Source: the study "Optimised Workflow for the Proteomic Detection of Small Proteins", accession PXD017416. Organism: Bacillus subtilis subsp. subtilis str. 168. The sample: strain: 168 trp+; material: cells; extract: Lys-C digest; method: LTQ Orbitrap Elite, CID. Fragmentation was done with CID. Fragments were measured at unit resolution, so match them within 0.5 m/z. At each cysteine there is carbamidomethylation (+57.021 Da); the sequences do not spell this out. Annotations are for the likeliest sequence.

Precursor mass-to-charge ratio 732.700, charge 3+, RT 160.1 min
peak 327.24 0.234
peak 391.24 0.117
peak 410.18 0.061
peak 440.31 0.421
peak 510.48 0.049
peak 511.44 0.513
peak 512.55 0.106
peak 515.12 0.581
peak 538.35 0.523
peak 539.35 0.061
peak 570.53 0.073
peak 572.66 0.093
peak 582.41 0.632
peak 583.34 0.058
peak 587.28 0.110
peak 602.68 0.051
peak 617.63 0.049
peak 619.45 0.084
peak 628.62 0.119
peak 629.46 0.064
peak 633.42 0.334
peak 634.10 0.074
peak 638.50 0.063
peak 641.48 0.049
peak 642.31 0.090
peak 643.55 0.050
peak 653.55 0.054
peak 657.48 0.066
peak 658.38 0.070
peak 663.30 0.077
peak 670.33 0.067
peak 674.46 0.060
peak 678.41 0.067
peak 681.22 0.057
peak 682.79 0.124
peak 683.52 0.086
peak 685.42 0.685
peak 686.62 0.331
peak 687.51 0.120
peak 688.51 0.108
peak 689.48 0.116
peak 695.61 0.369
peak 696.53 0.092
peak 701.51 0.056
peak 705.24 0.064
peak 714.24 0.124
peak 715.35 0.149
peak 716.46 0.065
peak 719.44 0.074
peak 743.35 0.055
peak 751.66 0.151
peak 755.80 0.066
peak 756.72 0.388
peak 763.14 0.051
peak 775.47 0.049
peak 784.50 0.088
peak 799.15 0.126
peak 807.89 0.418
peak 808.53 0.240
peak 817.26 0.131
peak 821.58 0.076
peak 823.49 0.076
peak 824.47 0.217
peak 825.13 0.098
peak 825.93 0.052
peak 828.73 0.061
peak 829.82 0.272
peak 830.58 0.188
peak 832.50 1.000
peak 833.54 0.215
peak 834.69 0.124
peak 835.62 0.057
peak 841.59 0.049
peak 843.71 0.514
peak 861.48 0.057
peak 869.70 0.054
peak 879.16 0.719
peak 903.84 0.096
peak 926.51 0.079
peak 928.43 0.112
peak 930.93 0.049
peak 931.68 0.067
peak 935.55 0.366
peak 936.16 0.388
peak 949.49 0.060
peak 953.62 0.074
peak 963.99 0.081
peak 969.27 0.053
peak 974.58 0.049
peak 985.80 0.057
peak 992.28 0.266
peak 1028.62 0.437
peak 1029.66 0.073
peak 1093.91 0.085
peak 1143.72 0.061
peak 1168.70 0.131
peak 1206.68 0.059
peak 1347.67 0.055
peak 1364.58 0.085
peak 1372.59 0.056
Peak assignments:
y(3) +EDK	391.24
y(4) +F	538.35
y(5) +F	685.42
y(6) +F	832.50
y(7) +V	931.68
y(8) +P	1028.62
y(8)²⁺	515.12
y(9) +D	1143.72
y(9)²⁺	572.66
y(12)²⁺ +EDN	751.66
y(13)²⁺ +I	807.89
y(14)²⁺ +A	843.71
y(15)²⁺ +A	879.16
y(16)²⁺ +L	935.55
y(17)²⁺ +L	992.28
b(3) +[Carbamyl]-GLL	327.24
b(4) +L	440.31
b(5) +A	511.44
b(6) +A	582.41
b(7) +I	695.61
b(8) +E	824.47
b(11) +DND	1168.70
b(12)²⁺ +P	633.42
b(14)²⁺ +VF	756.72
b(16)²⁺ +FF	903.84
y(13)-H2O²⁺	799.15
b(5) 13C	512.55
y(4) 13C	539.35
b(6) 13C	583.34
b(7) 13C	696.53
y(6) 13C	833.54
y(8) 13C	1029.66
Best hit: [Carbamyl]-GLLLAAIEDNDPVFFFEDK (confidence 90%)
Modified residues: carbamylation on the N-terminus; Calculated monoisotopic mass: 2195.0787 Da; Share of listed intensity explained: 62%; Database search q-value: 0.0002; Protein's organism: Bacillus subtilis